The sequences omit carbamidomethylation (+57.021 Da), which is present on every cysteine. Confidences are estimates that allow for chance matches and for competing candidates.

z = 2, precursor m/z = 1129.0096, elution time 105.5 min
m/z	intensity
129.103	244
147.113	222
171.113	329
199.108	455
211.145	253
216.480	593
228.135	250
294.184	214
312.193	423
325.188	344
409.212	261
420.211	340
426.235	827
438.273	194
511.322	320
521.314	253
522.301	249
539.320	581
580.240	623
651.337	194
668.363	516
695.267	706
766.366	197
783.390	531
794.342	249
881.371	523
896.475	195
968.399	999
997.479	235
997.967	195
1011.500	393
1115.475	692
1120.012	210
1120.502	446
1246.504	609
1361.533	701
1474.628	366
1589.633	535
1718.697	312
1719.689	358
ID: TPLNLEDLDMFSSVDCSGEK, near certain, 99%
Calculated mass: 2255.9926 Da
Error: +5.3 ppm
Intensity explained: 94%
Bonds covered: 16 of 19
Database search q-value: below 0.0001
From protein: Synergin gamma (Synrg, Q5SV85)
Residues: 604-623
Taxon: Mus musculus
Measured neutral mass: 2256.005 Da
Ions assigned: 129.103 is y1-H2O, 147.113 is y1, 171.113 is a2, 199.108 is b2, 211.145 is PL internal, 228.135 is LN internal, 294.184 is b3-H2O, 312.193 is b3, 325.188 is PLN internal, 409.212 is b4-NH3, 420.211 is y4, 426.235 is b4, 438.273 is PLNL internal, 511.322 is a5, 521.314 is b5-H2O, 522.301 is b5-NH3, 539.320 is b5, 580.240 is y5, 651.337 is b6-NH3, 668.363 is b6, 695.267 is y6, 766.366 is b7-NH3, 783.390 is b7, 794.342 is y7, 881.371 is y8, 896.475 is b8, 968.399 is y9, 1011.500 is b9, 1115.475 is y10, 1120.012 is prec-H2O(2+), 1120.502 is prec-NH3(2+), 1246.504 is y11, 1361.533 is y12, 1474.628 is y13, 1589.633 is y14, 1718.697 is y15, 1719.689 is y15 13C

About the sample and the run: The biological material was derived from Mus musculus. Sample conditions: genotype: wild type; health: healthy. For digestion, trypsin was used. For these measurements the instrument was Q Exactive HF-X and fragmentation was done by HCD.